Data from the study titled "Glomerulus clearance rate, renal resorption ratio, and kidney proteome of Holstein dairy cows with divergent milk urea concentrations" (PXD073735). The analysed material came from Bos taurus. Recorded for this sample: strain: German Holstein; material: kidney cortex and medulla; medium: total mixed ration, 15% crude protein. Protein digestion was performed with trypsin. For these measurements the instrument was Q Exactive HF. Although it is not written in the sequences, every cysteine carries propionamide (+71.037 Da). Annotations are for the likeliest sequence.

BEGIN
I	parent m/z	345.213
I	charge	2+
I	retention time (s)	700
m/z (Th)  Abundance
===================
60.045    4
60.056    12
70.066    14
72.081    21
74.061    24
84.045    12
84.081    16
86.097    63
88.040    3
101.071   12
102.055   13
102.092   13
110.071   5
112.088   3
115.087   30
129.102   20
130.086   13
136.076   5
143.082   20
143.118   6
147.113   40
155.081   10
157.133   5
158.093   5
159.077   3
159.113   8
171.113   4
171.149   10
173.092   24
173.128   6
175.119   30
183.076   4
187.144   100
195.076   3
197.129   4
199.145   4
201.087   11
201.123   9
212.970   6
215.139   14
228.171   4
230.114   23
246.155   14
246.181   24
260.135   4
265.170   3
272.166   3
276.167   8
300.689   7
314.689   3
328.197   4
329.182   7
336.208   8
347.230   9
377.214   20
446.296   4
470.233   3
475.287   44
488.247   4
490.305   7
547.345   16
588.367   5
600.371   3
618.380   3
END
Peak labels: {"72.081": "imm. V", "74.061": "imm. T", "84.081": "imm. K-NH3", "115.087": "a2", "129.102": "y1-H2O", "130.086": "y1-NH3", "143.082": "b2", "147.113": "y1", "215.139": "y4-NH3²⁺", "228.171": "y2-H2O", "246.181": "y2", "265.170": "y5-H2O²⁺", "300.689": "y6-H2O²⁺", "336.208": "p-H2O²⁺", "347.230": "y3", "446.296": "y4", "547.345": "y5", "600.371": "y6-H2O", "618.380": "y6"}
Top candidate: AATVTVK
Probability: 99%
Molecular formula: C30H56N8O10
From protein: Pregnancy zone protein (LOC506828, F1MJK3)